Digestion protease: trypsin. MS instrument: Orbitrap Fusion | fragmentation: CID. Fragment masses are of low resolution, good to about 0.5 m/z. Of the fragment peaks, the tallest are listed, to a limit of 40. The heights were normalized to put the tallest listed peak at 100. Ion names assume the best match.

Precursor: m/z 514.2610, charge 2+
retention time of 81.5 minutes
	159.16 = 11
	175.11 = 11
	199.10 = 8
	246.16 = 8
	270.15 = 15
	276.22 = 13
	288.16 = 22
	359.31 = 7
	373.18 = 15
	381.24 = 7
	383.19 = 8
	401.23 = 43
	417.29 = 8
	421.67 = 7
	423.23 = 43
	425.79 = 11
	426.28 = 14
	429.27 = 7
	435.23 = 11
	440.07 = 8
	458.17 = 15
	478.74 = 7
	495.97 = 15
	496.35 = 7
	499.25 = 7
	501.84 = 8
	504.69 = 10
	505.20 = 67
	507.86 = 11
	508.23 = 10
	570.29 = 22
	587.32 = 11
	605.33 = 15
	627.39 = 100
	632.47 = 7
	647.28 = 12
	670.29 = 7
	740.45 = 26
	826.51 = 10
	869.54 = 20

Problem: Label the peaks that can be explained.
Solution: y5 = 627.39, precursor-H2O²⁺ = 505.20, b4 = 401.23, y3 = 423.23, y6 = 740.45, b3 = 288.16, y4 = 570.29, y7 = 869.54, b6 = 605.33, b5 = 458.17, b3-H2O = 270.15, y7-H2O²⁺ = 426.28, y2 = 276.22, b6-H2O = 587.32, y7²⁺ = 435.23, b2 = 159.16, y1 = 175.11, b4-H2O = 383.19, y8²⁺ = 478.74

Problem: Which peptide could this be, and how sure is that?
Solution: ASELGFFTR [99%]